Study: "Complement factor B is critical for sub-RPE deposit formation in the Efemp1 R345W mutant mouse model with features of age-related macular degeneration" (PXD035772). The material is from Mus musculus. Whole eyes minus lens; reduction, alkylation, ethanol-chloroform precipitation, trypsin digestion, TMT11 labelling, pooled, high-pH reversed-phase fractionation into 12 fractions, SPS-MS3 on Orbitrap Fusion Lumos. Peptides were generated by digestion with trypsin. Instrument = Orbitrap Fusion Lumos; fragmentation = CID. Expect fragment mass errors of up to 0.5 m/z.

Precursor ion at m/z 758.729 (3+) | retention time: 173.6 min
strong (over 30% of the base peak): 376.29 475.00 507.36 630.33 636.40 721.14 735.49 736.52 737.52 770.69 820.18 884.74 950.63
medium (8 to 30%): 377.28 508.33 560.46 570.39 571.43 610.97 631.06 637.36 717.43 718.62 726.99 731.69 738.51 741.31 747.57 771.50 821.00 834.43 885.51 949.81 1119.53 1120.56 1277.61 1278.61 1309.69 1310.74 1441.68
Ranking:
1. [TMT6plex]-PVYDGGSDVTGYVVEMK[TMT6plex] (90%)
PTMs: a TMT 6/10/11-plex tag on the N-terminus and a TMT 6/10/11-plex tag on K17
Chemical formula: C96[13C]8H162N20[15N]2O32S
Matched intensity: 68%
Bond coverage: 8 of 16
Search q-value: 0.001
Organism: Mus musculus
Measured neutral mass: 2273.165 Da
Peak identities: y1 376.29; y1 iso1 377.28; y2 507.36; y2 iso1 508.33; b9^2 560.46; b10^2 610.97; b11-H2O^2 630.33; y3 636.40; y3 iso1 637.36; y4-H2O 717.43; b12^2 721.14; y4 735.49; y4 iso1 736.52; b13^2 770.69; b14^2 820.18; y5 834.43; b15^2 884.74; b16^2 949.81; b9 1119.53; b9 iso1 1120.56; b11 1277.61; b11 iso1 1278.61